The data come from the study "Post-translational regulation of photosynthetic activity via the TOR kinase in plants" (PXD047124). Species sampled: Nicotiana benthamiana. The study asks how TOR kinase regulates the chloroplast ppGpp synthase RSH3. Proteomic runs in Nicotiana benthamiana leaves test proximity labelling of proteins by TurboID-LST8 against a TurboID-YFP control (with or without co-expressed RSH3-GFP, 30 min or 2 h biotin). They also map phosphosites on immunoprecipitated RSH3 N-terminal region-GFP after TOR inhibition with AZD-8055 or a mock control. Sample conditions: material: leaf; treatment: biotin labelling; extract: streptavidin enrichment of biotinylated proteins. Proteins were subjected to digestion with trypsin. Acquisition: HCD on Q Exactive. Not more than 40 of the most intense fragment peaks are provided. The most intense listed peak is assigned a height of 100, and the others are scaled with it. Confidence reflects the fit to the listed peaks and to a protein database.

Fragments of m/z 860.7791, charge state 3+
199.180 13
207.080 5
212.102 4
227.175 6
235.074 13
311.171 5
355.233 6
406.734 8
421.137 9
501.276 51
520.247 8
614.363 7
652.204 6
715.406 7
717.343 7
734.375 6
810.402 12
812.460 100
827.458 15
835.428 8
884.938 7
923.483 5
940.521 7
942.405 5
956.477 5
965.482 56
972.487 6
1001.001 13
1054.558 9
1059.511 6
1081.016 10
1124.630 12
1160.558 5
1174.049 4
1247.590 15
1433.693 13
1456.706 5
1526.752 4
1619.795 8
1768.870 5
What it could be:
  IIQTDKQPTVSGEENQPTLPATGR (confidence 90%)
Molecular formula: C109H182N32O40
Mass error: -1.4 ppm
Backbone bonds with an ion: 10 of 23
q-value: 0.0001
Ion assignments: 199.180 is a2 | 227.175 is b2 | 355.233 is b3 | 406.734 is y8^2 | 501.276 is y5 | 614.363 is y6 | 715.406 is y7 | 812.460 is y8 | 827.458 is b7 | 884.938 is b16^2 | 923.483 is y9-17 | 940.521 is y9 | 1054.558 is y10 | 1124.630 is b10 | 1456.706 is y14 | 1526.752 is b14 | 1768.870 is b16
Another precursor seems to contribute: M[+15.9949]SGEC[+57.0215]APNVSVSVSTSHTTISGGGSR, charge 3, m/z 861.06; its peaks: 235.074 is b2 | 421.137 is b4 | 520.247 is y6 | 652.204 is b6 | 734.375 is y8 | 835.428 is y9 | 972.487 is y10 | 1059.511 is y11 | 1160.558 is y12 | 1247.590 is y13 | 1433.693 is y15 | 1619.795 is y17